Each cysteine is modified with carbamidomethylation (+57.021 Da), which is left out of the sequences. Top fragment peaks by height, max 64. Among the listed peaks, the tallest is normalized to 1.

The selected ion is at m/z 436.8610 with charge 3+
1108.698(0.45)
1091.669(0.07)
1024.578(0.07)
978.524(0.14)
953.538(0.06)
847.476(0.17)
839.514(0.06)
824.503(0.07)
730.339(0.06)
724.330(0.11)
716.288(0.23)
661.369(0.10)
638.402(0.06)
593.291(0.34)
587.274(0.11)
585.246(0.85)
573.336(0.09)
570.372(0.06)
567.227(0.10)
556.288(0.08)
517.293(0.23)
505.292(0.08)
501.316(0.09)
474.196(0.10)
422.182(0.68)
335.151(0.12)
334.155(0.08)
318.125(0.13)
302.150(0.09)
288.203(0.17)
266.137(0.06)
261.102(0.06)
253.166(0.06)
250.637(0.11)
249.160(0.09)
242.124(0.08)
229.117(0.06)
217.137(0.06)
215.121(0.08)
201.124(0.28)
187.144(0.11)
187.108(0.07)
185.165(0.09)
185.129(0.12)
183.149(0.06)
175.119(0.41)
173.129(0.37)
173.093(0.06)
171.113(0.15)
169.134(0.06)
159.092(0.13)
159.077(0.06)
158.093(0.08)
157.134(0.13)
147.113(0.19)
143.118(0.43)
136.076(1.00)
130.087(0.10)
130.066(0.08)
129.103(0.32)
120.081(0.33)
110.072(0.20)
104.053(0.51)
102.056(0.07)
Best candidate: KFWMMYSCR (confidence 99%)
Molecular formula: C59H85N15O13S3; Calculated mass: 1307.5613 Da; Share of listed intensity explained: 45%; Backbone bonds with an ion: 5 of 8; From protein: Lysine decarboxylase-like protein (Tb05.30H13.580, Q57VB7)
Fragment assignments: 104.05 = immonium M, 120.08 = immonium F, 136.08 = immonium Y, 158.09 = y_1-NH3, 159.09 = immonium W, 175.12 = y_1, 318.13 = y_2-NH3, 334.16 = int(FW), 335.15 = y_2, 422.18 = y_3, 585.25 = y_4, 593.29 = b_4, 716.29 = y_5, 724.33 = b_5

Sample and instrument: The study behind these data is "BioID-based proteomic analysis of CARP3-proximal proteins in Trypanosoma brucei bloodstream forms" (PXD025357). Sample origin: Trypanosoma brucei. Conditions of this sample: material: cells; time: bloodstream form. Protease for the digest: trypsin. Data acquired on Q Exactive. Where isotope peaks gave a fragment's charge, it was converted to its singly charged m/z.